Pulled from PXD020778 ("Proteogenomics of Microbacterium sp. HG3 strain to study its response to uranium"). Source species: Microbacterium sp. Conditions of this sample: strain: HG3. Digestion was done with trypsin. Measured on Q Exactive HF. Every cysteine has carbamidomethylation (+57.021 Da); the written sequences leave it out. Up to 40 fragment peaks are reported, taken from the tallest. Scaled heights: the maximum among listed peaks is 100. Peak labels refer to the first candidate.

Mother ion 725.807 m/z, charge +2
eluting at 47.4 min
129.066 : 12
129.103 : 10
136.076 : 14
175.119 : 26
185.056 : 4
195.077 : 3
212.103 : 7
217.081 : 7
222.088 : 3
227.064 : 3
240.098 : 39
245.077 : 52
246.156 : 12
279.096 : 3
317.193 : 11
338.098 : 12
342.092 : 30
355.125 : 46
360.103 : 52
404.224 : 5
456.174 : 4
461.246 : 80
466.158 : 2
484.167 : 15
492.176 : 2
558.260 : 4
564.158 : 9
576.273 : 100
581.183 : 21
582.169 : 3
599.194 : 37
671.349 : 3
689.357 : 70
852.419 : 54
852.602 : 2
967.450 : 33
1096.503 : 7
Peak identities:
m/z 136.076: Imm-Y
m/z 175.119: y1
m/z 212.103: a2
m/z 217.081: internal DE-CO
m/z 222.088: b2-H2O
m/z 227.064: internal DE-H2O
m/z 240.098: b2
m/z 245.077: internal DE
m/z 246.156: y2
m/z 279.096: internal DY
m/z 317.193: y3
m/z 338.098: b3-NH3
m/z 342.092: internal DED-H2O
m/z 355.125: b3
m/z 360.103: internal DED
m/z 404.224: y4
m/z 456.174: a4
m/z 461.246: y5
m/z 466.158: b4-H2O
m/z 484.167: b4
m/z 558.260: y6-H2O
m/z 576.273: y6
m/z 581.183: b5-H2O
m/z 582.169: b5-NH3
m/z 599.194: b5
m/z 671.349: y7-H2O
m/z 689.357: y7
m/z 852.419: y8
m/z 967.450: y9
Interpretation: [-17.0265]-QQDEDYIDGSAAR
How sure: 0.99
Alternative assignments: none
Elemental formula: C59H87N17O26 | Share of listed intensity explained: 94% | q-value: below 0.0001